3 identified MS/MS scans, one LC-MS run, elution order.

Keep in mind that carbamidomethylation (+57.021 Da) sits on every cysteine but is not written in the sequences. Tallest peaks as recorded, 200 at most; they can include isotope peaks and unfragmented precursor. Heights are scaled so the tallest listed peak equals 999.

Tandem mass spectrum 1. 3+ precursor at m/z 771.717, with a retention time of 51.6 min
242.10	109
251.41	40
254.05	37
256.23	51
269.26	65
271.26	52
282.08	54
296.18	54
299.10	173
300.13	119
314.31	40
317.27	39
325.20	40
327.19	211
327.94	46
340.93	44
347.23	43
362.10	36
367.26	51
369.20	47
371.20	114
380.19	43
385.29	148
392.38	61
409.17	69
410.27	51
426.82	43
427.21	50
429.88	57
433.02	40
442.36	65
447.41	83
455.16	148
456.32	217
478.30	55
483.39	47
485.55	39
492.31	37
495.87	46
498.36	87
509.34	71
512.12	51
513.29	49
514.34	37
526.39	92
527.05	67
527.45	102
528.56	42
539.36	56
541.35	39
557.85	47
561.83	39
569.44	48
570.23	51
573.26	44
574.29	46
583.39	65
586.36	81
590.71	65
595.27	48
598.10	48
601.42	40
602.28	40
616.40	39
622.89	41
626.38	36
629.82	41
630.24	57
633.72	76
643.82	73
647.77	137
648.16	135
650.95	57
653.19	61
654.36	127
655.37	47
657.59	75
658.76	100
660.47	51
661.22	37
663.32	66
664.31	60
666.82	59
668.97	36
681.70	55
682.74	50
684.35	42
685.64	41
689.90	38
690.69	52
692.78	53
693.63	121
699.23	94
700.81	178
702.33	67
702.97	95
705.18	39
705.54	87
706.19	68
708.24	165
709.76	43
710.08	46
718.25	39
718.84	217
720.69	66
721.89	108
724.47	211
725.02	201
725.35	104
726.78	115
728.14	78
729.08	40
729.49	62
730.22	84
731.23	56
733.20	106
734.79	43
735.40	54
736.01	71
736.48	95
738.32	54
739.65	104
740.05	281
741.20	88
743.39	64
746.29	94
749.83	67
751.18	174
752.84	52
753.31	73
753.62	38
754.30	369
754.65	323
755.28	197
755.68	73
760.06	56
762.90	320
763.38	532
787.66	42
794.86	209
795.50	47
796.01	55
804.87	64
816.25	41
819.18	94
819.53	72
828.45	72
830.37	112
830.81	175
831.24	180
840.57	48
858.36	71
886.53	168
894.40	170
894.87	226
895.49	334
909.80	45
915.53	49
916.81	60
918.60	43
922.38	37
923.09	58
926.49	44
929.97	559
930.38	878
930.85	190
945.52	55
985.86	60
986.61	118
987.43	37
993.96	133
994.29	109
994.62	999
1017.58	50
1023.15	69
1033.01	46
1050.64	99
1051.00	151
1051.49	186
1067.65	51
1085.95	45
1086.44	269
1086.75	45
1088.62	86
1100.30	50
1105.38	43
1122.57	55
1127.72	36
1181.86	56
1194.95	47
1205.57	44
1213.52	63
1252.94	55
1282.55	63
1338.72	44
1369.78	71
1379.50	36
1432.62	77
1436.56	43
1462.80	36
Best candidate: AAALQAQADAEAANQAM(ox)KPAVEK (prob. 90%)
Theoretical neutral mass: 2312.1431 Da | Species: Prymnesium parvum | Residues the ladder does not order: D9-N14, Q15-K23
Assigned peaks:
* 930.38 = y18^2
* 1086.44 = y21^2
* 894.87 = y17^2
* 327.19 = b4
* 724.47 = y21^3
* 794.86 = y15^2
* 700.81 = y20^3
* 830.81 = y16^2
* 1051.00 = y20^2
* 455.16 = b5
* 993.96 = y19^2
* 654.36 = b7
* 526.39 = b6
* 1017.58 = y9
* 655.37 = b7 isotope

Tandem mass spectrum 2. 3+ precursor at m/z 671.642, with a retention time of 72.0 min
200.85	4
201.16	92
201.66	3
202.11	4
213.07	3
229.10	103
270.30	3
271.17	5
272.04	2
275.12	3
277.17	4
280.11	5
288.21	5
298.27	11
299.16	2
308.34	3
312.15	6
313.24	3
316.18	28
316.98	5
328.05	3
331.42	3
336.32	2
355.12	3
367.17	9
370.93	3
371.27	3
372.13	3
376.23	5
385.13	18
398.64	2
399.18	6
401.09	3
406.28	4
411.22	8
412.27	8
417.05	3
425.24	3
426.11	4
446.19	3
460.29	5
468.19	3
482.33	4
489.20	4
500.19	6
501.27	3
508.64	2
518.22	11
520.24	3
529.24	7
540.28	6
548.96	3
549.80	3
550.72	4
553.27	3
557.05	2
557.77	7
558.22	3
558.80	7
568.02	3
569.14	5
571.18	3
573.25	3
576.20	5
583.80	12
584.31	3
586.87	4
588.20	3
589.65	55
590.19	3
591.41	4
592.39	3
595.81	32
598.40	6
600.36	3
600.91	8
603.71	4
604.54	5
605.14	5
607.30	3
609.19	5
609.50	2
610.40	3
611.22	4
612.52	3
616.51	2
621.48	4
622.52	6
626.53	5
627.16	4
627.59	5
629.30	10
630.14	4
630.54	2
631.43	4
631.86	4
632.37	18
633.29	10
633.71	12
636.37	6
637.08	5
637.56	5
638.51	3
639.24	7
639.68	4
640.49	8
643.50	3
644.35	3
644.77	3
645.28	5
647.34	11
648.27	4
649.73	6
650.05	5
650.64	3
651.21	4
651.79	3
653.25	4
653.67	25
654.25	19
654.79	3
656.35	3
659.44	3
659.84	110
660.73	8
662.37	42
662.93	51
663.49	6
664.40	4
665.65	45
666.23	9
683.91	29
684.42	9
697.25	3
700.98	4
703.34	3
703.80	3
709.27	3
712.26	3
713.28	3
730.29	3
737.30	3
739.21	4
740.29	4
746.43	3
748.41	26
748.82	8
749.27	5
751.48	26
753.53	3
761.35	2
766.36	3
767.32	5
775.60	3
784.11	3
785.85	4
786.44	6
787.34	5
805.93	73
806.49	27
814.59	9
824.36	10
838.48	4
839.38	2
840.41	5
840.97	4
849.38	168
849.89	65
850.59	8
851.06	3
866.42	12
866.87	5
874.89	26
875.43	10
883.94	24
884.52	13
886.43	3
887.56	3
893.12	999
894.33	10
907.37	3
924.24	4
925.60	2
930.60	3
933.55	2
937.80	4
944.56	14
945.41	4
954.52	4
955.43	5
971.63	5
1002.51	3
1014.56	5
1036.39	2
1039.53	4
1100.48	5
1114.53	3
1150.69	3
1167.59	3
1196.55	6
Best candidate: DLSSDETNAFLQEQCKK (prob. 90%)
Theoretical neutral mass: 2011.9157 Da | Species: Prymnesium parvum | Residues the ladder does not order: D1-L2, D5-E6, T7-K17
Assigned peaks:
* 893.12 = y15^2
* 849.38 = y14^2
* 229.10 = b2
* 201.16 = a2
* 805.93 = y13^2
* 665.65 = precursor-18^3
* 595.81 = y15^3
* 683.91 = y11^2
* 316.18 = b3
* 883.94 = y15-18^2

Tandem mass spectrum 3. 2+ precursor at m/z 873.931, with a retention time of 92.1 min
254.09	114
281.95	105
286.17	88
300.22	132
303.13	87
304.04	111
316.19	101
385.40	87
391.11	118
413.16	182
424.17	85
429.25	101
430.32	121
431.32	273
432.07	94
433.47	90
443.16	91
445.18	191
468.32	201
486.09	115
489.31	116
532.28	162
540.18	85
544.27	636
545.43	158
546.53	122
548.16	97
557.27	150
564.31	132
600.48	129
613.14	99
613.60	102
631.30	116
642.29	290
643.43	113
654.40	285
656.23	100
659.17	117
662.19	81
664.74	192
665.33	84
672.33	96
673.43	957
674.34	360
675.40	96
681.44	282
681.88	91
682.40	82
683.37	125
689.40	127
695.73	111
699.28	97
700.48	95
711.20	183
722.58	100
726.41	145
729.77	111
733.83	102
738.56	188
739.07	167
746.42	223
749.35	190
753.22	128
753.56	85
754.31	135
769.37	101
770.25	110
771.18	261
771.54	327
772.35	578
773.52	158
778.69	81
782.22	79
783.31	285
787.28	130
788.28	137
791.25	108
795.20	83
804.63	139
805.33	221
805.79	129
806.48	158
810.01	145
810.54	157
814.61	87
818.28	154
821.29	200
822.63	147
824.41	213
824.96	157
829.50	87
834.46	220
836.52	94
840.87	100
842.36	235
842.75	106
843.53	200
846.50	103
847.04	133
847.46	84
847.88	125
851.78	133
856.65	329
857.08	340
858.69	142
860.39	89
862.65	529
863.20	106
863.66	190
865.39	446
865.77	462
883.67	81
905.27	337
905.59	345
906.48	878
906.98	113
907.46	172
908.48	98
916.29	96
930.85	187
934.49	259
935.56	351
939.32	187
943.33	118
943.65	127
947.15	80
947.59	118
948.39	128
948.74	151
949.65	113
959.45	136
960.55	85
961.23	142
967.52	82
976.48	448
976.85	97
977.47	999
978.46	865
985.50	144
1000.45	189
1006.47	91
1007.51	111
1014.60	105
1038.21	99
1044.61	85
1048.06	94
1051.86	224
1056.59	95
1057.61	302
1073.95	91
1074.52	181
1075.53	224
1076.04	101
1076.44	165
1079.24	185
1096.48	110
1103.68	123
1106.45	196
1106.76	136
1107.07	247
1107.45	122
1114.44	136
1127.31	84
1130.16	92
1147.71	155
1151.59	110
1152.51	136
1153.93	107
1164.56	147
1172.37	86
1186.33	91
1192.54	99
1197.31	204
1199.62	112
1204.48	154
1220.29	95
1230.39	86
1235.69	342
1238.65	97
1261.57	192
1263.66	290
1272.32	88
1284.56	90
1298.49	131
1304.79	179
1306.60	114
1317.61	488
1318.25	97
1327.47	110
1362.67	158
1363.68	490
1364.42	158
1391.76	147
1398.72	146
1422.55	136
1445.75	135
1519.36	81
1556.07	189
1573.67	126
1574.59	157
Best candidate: ASLLGDDVATMELQQR (prob. 99%)
Theoretical neutral mass: 1745.8618 Da | Species: Prymnesium parvum | Residues the ladder does not order: A1-L4, G5-D6, T10-M11, Q15-R16
Assigned peaks:
* 673.43 = y5
* 544.27 = y4
* 865.77 = precursor-17^2
* 976.48 = y8
* 865.39 = precursor-18^2
* 674.34 = y5 isotope
* 905.59 = y7
* 771.54 = b8
* 654.40 = b7-18
* 431.32 = y3
* 842.36 = b9
* 1075.53 = y9
* 824.41 = b9-18
* 1074.52 = b11
* 545.43 = y4 isotope
* 1362.67 = y12
* 557.27 = b6
* 254.09 = b3-18
* 672.33 = b7
* 385.40 = b4
* 303.13 = y2

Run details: The specimen is from Prymnesium parvum. Sample conditions: strain: 12B1; material: lyophilized cell pellet; extract: tryptic peptides (urea/SDS lysate). Enzymatic digestion was performed using trypsin. Note that the data were acquired on Orbitrap Fusion with CID fragmentation. Fragments were measured at unit resolution, so match them within 0.5 m/z.